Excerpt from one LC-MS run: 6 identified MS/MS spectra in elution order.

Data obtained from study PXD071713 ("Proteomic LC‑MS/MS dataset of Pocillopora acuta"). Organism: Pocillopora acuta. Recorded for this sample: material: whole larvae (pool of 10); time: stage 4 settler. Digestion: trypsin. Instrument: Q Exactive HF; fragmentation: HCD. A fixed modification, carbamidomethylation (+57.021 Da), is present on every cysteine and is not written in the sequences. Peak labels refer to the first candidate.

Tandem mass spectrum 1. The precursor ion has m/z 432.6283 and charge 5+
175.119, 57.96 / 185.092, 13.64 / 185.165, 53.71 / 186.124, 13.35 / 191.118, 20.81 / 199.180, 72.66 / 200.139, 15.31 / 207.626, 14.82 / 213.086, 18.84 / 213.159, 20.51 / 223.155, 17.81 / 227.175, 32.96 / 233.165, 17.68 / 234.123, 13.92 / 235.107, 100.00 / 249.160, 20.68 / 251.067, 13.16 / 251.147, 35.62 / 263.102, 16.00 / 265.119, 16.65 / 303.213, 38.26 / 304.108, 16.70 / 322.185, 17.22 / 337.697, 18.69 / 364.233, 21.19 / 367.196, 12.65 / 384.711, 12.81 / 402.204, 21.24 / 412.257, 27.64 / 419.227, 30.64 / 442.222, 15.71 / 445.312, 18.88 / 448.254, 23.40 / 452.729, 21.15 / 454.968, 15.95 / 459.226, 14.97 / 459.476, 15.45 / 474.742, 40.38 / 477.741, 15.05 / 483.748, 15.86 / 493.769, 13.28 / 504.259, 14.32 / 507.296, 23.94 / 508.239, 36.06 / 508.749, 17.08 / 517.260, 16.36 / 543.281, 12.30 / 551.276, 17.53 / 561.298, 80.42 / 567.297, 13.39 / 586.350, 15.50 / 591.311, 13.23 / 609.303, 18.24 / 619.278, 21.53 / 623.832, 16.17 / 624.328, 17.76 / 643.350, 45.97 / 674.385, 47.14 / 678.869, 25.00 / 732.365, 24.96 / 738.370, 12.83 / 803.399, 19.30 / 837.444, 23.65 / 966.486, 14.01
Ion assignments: y1 175.119, y2 303.213, y4 561.298, y5 674.385, y5 2+ 337.697, y6 837.444, y6 2+ 419.227, y7 966.486, y7 2+ 483.748, b2 213.159, y3-H2O 2+ 207.626, y7-H2O 2+ 474.742, a2 185.165, internal ILH 364.233
Peptide call: VILHLKDDQMEYLEEKR (highly likely)
Modified residues: none

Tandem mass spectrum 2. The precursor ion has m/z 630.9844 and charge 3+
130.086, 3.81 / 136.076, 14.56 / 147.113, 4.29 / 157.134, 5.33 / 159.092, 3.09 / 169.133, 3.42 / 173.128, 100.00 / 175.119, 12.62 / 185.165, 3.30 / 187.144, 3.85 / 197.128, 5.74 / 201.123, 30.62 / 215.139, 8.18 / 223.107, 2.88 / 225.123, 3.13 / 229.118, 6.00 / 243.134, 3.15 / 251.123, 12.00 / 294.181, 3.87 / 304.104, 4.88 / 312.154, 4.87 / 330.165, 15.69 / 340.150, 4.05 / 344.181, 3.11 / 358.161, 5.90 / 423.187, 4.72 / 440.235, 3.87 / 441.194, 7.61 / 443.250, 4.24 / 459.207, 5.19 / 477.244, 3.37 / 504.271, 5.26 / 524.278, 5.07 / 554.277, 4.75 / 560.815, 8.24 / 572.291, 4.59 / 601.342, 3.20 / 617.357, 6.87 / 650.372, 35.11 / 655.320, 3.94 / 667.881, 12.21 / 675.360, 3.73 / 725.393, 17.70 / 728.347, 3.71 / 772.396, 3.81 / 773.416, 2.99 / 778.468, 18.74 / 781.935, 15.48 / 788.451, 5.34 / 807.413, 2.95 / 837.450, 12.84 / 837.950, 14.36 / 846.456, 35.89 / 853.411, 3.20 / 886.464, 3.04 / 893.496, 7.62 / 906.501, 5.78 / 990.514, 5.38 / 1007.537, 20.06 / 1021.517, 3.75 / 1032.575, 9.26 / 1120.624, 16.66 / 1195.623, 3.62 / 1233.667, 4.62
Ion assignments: y1 147.113, y2 294.181, y9 1032.575, y10 1195.623, y1-NH3 130.086, y5-H2O 617.357, a2 251.123, imm Y 136.076
Peptide call: MFDSSKYPDGKDLLFK (highly likely)
Modified residues: none
Likely interfering peptide: TVELDTLLNDKPIQHR (3+), giving y1 175.119, b2 201.123, b3 330.165, y3 440.235, b4 443.250, y5 650.372, y6 778.468, y7 893.496, y8 1007.537, y9 1120.624

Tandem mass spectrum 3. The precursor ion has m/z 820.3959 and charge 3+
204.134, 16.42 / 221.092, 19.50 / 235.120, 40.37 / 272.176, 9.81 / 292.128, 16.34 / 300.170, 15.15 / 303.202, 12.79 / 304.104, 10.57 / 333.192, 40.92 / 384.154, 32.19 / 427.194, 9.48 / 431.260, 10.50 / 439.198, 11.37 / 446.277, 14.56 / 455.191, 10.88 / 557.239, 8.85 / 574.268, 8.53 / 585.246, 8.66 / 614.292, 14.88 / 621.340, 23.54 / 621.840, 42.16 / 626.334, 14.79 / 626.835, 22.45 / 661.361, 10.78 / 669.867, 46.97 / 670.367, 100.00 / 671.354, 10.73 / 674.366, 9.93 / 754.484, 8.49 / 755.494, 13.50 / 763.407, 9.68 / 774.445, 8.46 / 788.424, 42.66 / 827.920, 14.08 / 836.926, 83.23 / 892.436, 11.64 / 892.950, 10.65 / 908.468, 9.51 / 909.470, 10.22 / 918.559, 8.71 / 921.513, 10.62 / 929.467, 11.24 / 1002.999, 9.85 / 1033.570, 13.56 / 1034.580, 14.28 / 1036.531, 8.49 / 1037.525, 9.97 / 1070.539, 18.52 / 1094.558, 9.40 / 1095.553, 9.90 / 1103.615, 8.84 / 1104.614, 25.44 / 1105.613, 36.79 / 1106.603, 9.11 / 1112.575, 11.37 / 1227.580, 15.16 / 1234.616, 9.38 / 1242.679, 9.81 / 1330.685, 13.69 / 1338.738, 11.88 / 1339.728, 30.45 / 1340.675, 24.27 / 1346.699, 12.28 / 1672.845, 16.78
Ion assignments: y2 333.192, y3 446.277, y6 774.445, y7 921.513, y12 1330.685, y16 1672.845, y16 2+ 836.926, y18 2+ 929.467, y19 2+ 1002.999, b2 221.092, b3 384.154, b4 455.191, y16-H2O 2+ 827.920, y17-NH3 2+ 892.436, a4 427.194, internal GYA 292.128, internal GYAF 439.198
Peptide call: YGYAFGQPSGTGGTGHFTQVIWK (highly likely)
Modified residues: none
Likely interfering peptide: IWPHADYPLIQVGK (2+), giving y2 204.134, b2 300.170, y3 303.202, y4 431.260, y7 754.484, y10 1103.615

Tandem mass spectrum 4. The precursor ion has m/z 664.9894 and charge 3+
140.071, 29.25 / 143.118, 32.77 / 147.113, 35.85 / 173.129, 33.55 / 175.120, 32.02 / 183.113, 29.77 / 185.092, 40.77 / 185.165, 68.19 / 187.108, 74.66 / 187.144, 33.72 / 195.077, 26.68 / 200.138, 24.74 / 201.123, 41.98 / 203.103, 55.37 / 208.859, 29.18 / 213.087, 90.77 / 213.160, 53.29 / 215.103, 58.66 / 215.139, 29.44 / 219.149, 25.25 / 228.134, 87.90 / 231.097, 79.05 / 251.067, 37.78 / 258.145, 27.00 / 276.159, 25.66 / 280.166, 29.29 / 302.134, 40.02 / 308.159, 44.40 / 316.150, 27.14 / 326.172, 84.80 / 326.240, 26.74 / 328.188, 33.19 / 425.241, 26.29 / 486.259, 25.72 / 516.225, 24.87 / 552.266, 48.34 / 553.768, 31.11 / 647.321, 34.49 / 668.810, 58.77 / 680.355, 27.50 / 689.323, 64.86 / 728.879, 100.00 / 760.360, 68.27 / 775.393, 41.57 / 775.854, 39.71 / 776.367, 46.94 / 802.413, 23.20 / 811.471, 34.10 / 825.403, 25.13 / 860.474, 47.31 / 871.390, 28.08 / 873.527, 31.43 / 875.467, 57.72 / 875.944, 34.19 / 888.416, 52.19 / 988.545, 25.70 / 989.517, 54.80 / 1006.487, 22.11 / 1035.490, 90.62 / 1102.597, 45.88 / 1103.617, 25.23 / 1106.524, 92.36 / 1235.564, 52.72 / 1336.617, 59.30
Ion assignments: y1 147.113, y2 276.159, y3 2+ 203.103, y4 552.266, y5 689.323, y6 760.360, y7 888.416, y8 1035.490, y9 1106.524, y9 2+ 553.768, y10 1235.564, y11 1336.617, y11 2+ 668.810, y13 2+ 775.854, y14 2+ 825.403, b2 231.097, y2-H2O 258.145, y7-NH3 871.390, b2-H2O 213.087, b3-H2O 326.172, b4-H2O 425.241, internal VT-CO 173.129, internal VT-H2O 183.113, internal LV-CO 185.165, internal VD-CO 187.108, internal TL-CO 187.144, internal VT 201.123, internal LV 213.160, internal VD 215.103, internal TL 215.139, internal TEA 302.134, internal DVT 316.150, internal LVD 328.188
Peptide call: ETLVDVTEAFQAHFEEK (almost certain)
Modified residues: none

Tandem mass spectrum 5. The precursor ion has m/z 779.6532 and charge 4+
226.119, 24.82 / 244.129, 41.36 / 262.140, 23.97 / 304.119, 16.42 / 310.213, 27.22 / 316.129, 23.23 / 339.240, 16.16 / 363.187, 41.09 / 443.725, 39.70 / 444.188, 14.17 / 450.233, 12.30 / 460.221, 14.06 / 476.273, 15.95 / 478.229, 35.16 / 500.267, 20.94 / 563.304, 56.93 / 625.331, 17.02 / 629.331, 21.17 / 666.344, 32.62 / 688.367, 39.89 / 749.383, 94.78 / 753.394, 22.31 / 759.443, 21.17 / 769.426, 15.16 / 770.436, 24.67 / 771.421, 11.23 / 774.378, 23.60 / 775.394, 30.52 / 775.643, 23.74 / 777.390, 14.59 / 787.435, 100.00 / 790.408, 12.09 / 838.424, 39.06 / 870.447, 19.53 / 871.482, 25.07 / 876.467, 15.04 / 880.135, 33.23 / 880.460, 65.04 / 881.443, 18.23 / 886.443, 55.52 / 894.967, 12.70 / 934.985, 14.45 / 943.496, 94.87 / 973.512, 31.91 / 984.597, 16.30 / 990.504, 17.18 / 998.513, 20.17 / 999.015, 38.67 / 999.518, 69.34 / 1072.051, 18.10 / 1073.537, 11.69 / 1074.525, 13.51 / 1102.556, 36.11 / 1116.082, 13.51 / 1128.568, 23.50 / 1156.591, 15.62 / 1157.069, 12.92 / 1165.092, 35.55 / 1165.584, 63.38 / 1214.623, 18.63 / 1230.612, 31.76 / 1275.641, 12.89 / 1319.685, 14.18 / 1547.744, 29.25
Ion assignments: y2 262.140, y3 363.187, y4 476.273, y5 563.304, y6 749.383, y7 886.443, y7 2+ 443.725, y8 999.518, y8 2+ 500.267, y9 1128.568, y10 1275.641, y13 1547.744, y13 2+ 774.378, y14 2+ 838.424, y15 2+ 894.967, y16 2+ 943.496, y16 3+ 629.331, y18 2+ 1072.051, y19 2+ 1165.092, y20 2+ 1214.623, y22 2+ 1319.685, y22 3+ 880.135, b2 244.129, b4 478.229, b6 688.367, b7 787.435, b8 973.512, b9 1102.556, b10 1230.612, b25 3+ 990.504, y16-NH3 2+ 934.985, y17-H2O 2+ 998.513, y17-NH3 2+ 999.015, b2-H2O 226.119, b4-H2O 460.221, b7-H2O 769.426, a4 450.233, a7 759.443, parent-NH3 4+ 775.394, internal PLV 310.213, internal WE 316.129, internal PLK 339.240, internal WEQ 444.188, internal PLVWE 625.331, internal PLVWEQ 753.394, parent-NH3 4+ isotope 775.643, y19 2+ isotope 1165.584
Peptide call: KDSFPLVWEQPLKGNTFELHWSITDK (almost certain)
Modified residues: none

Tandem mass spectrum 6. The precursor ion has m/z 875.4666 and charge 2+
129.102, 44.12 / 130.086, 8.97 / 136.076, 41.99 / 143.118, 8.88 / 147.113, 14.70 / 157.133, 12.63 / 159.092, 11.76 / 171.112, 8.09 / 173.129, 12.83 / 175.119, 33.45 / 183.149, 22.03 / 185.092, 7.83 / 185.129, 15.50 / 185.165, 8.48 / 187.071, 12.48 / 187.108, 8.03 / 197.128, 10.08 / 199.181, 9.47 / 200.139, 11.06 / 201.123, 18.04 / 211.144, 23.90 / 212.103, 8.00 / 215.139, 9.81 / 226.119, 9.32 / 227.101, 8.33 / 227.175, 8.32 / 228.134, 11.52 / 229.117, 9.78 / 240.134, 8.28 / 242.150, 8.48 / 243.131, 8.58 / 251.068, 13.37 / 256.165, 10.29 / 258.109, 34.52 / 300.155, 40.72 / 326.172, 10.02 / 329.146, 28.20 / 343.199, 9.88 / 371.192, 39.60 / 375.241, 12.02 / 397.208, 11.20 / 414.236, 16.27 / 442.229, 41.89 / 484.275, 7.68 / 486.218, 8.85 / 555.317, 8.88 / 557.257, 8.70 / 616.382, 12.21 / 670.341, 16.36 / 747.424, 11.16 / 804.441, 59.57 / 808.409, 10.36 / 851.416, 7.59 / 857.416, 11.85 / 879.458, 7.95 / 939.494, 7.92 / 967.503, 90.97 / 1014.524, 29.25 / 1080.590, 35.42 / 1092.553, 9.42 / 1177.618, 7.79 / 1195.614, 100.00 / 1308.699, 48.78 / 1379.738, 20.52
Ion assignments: y1 175.119, y6 616.382, y7 747.424, y8 804.441, y9 967.503, y10 1080.590, y11 1195.614, y12 1308.699, y13 1379.738, b2 185.129, b3 300.155, b4 371.192, b5 442.229, b6 555.317, b7 670.341, a2 157.133, a4 343.199, a5 414.236, internal AV-CO 143.118, internal AV 171.112, internal LS-CO 173.129, internal AD 187.071, internal LS 201.123, internal ID 229.117, internal AAV 242.150, internal AAI 256.165, internal ADA 258.109, internal ADAA 329.146, imm Y 136.076
Peptide call: LADAAIDIYGMAAVLSR (almost certain)
Modified residues: none